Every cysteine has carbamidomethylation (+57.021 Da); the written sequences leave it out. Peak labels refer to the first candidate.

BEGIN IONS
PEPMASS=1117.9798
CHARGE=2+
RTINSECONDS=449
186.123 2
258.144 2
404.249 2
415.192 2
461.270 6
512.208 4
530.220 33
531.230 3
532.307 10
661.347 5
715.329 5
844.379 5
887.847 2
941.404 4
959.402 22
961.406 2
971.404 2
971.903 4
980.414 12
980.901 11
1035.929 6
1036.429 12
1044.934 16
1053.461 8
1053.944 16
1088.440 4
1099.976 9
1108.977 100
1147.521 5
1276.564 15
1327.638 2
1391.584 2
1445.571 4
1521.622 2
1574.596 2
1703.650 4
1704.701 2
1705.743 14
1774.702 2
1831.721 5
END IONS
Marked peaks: 404.249 [y(3) +KEK] | 461.270 [y(4) +G] | 532.307 [y(5) +A] | 661.347 [y(6) +E] | 1147.521 [y(11)] | 1276.564 [y(12) +E] | 1391.584 [y(13) +D] | 1705.743 [y(16) +GKE] | 1053.461 [y(19)²⁺ +RED] | 415.192 [b(3) +ERE] | 530.220 [b(4) +D] | 715.329 [b(6) +GK] | 844.379 [b(7) +E] | 959.402 [b(8) +D] | 1088.440 [b(9) +E] | 1445.571 [b(13)] | 1574.596 [b(14) +E] | 1703.650 [b(15) +E] | 1774.702 [b(16) +A] | 887.847 [b(16)²⁺] | 1831.721 [b(17) +G] | 980.414 [b(18)²⁺ +K] | 1044.934 [b(19)²⁺ +E] | 258.144 [y(2)-H2O] | 512.208 [b(4)-H2O] | 941.404 [b(8)-H2O] | 971.404 [b(18)-H2O²⁺] | 971.903 [b(18)-NH3²⁺] | 1035.929 [b(19)-H2O²⁺] | 1036.429 [b(19)-NH3²⁺] | 1108.977 [parent-H2O²⁺] | 186.123 [int. GK]
Rank 1: EREDGKEDEGGNEEEAGKEK (0.90)
PTMs: none | Molecular formula: C87H139N27O42 | Monoisotopic mass: 2233.9571 Da | Error: -5.4 ppm | Matched intensity: 87% | Bonds covered: 14 of 19 | Organism: Homo sapiens | Precursor neutral mass: 2233.945 Da

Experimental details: The specimen is from Homo sapiens. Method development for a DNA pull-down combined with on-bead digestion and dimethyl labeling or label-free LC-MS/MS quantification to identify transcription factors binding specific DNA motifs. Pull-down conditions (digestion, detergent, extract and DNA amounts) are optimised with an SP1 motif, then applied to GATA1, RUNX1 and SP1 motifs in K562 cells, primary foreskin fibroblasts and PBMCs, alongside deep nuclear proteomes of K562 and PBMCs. Recorded for this sample: strain: K562; treatment: none (nuclear proteome); extract: nuclear extract, FASP digest; method: label-free, SAX fractionation; fraction: SAX pH 3. The proteins had been digested by trypsin. Fragmentation was done with HCD.